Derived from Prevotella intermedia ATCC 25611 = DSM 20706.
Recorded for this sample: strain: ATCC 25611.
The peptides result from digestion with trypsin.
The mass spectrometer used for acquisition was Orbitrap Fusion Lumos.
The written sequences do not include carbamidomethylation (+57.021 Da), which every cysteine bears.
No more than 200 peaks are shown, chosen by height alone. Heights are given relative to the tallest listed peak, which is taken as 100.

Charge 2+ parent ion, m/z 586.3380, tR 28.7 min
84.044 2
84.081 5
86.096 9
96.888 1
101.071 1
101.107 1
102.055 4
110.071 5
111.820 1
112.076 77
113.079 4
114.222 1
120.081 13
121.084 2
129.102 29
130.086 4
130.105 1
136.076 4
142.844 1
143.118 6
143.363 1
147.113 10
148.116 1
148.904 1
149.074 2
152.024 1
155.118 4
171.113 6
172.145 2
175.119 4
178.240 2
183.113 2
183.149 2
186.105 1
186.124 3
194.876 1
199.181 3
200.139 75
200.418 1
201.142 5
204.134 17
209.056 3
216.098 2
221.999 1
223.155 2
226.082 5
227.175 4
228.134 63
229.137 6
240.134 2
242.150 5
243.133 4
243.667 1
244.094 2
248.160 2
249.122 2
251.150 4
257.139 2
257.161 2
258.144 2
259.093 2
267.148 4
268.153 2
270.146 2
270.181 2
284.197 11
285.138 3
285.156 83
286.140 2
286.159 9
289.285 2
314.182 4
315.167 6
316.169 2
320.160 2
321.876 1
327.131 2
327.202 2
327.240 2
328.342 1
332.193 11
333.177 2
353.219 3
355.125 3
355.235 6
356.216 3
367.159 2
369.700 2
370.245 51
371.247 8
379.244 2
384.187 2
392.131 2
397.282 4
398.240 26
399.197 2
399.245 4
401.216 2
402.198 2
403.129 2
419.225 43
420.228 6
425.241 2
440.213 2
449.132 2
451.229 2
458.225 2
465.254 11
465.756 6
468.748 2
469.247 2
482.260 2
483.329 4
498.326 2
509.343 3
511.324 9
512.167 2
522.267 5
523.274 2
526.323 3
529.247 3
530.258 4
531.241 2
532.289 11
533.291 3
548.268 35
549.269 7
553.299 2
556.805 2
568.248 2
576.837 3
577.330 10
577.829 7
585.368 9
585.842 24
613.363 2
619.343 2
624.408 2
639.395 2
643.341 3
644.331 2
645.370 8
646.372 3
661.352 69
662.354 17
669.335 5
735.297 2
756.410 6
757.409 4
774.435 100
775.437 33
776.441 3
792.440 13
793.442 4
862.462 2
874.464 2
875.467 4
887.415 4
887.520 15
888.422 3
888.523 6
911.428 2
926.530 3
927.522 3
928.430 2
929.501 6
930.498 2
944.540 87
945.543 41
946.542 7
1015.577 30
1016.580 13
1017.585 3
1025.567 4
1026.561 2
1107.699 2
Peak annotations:
| m/z | ion |
|---|---|
| 774.435 | y7 |
| 944.540 | y9 |
| 285.156 | b3 |
| 200.139 | a2 |
| 661.352 | y6 |
| 228.134 | b2 |
| 370.245 | a4 |
| 419.225 | y4 |
| 945.543 | y9 M+1 |
| 548.268 | y5 |
| 775.437 | y7 M+1 |
| 1015.577 | y10 |
| 129.102 | a1 |
| 398.240 | b4 |
| 662.354 | y6 M+1 |
| 204.134 | y2 |
| 887.520 | y8 |
| 1016.580 | y10 M+1 |
| 284.197 | internal GII |
| 332.193 | y3 |
| 147.113 | y1 |
| 577.330 | precursor-H2O++ |
| 511.324 | b5 |
| 86.096 | Imm-L/I |
| 286.159 | b3 M+1 |
| 371.247 | a4 M+1 |
| 549.269 | y5 M+1 |
| 946.542 | y9 M+2 |
| 577.829 | precursor-H2O++ M+1 |
| 171.113 | internal GI |
| 420.228 | y4 M+1 |
| 143.118 | internal GI-CO |
| 888.523 | y8 M+1 |
| 315.167 | y3-NH3 |
| 355.235 | internal AGII |
| 229.137 | b2 M+1 |
| 84.081 | Imm-K-NH3 |
| 242.150 | internal AGI |
| 201.142 | a2 M+1 |
| 267.148 | b3-H2O |
| 530.258 | y5-H2O |
| 227.175 | internal II |
| 399.245 | b4 M+1 |
| 483.329 | a5 |
| 102.055 | Imm-E |
| 243.133 | internal LE |
| 1025.567 | b10 |
| 397.282 | internal GIIL |
| 314.182 | y3-H2O |
| 130.086 | y1-NH3 |
| 1017.585 | y10 M+2 |
| 776.441 | y7 M+2 |
| 643.341 | y6-H2O |
| 356.216 | internal ILE |
| 926.530 | y9-H2O |
| 186.124 | y2-H2O |
| 199.181 | internal II-CO |
| 458.225 | internal LESQ |
| 531.241 | y5-NH3 |
| 644.331 | y6-NH3 |
| 1026.561 | b10 M+1 |
| 216.098 | internal SQ |
| 316.169 | y3-NH3 M+1 |
| 624.408 | b6 |
| 401.216 | y4-H2O |
| 402.198 | y4-NH3 |
| 84.044 | Imm-E-H2O |
| 257.161 | a3 |
| 130.105 | a1 M+1 |
| 101.071 | Imm-Q |
| 148.116 | y1 M+1 |
| 101.107 | Imm-K |
Assignment: K(fo)AGIILESQGK
Certainty: high
Mods: formylation on K1 | Calculated mass: 1170.6608 Da | Mass error: +0.5 ppm | Cleavages seen: 10 of 10